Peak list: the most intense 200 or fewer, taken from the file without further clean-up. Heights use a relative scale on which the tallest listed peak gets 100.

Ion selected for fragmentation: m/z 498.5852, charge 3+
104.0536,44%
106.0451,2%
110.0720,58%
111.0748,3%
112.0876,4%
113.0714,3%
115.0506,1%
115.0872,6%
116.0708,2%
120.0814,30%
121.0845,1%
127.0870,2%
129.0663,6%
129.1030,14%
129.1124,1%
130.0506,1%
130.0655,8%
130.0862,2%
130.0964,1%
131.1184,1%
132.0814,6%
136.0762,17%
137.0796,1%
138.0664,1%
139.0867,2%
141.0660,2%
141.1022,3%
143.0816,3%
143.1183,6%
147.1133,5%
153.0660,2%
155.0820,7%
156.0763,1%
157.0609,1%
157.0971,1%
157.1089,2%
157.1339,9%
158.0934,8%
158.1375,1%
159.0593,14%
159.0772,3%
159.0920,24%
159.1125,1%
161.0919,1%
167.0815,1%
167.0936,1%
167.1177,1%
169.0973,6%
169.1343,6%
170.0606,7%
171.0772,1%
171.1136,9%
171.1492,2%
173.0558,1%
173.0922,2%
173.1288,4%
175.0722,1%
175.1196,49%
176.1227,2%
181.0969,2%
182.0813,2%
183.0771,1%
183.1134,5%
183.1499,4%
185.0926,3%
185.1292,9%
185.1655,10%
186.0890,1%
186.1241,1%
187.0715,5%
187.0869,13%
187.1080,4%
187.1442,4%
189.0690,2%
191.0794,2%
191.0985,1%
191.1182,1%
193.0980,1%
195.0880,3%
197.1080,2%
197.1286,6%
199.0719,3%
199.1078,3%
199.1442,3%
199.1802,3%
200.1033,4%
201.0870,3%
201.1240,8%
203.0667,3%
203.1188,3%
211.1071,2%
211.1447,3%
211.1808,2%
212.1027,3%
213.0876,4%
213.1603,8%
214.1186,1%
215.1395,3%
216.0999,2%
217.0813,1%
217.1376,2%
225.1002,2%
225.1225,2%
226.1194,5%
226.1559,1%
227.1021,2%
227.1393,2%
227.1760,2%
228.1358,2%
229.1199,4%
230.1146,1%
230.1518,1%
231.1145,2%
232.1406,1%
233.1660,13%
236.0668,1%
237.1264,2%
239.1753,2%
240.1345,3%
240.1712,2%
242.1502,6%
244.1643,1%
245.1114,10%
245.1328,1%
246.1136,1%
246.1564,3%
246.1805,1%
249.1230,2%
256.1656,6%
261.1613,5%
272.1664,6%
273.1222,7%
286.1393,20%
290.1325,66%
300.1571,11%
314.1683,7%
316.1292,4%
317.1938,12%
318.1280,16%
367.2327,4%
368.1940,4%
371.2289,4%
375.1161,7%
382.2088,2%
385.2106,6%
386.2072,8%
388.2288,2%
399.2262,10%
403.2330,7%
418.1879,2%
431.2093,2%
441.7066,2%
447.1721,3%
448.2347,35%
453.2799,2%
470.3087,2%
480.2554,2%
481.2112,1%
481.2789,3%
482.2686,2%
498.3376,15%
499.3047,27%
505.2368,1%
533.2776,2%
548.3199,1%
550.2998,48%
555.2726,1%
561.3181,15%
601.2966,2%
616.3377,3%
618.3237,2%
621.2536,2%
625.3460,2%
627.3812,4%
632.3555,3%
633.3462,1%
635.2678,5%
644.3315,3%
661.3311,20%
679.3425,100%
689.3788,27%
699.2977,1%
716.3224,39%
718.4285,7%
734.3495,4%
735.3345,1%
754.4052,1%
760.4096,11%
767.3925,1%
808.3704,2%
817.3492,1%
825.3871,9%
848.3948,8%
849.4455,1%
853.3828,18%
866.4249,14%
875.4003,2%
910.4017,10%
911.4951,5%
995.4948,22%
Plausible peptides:
- FISDGDVAGAIMAAR | 0.99
Modified residues: none; Chemical formula: C64H104N18O21S; Calculated monoisotopic mass: 1492.7344 Da; Matched intensity: 26%; Bond coverage: 10 of 14; Species: Streptomyces rimosus; Precursor neutral mass: 1492.734 Da
Ions assigned:
  104.0536 imm M
  112.0876 imm R-NH3
  120.0814 imm F
  121.0845 imm F iso1
  129.1124 imm R
  157.1089 y_1-H2O
  158.0934 y_1-NH3
  175.1196 y_1
  176.1227 y_1 iso1
  200.1033 AGA internal
  228.1358 VAG internal
  233.1660 a_2
  242.1502 GAI internal
  246.1564 y_2
  261.1613 b_2
  286.1393 DVA internal
  317.1938 y_3
  375.1161 SDGD internal
  431.2093 y_4-NH3
  448.2347 y_4
  561.3181 y_5
  632.3555 y_6
  635.2678 b_6
  689.3788 y_7
  716.3224 b_7-H2O
  760.4096 y_8

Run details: Species: Streptomyces rimosus subsp. rimosus. Proteolysis: trypsin. Acquired on Q Exactive HF. Multiply charged fragments may be listed at their singly charged m/z, since the data were charge-deconvoluted.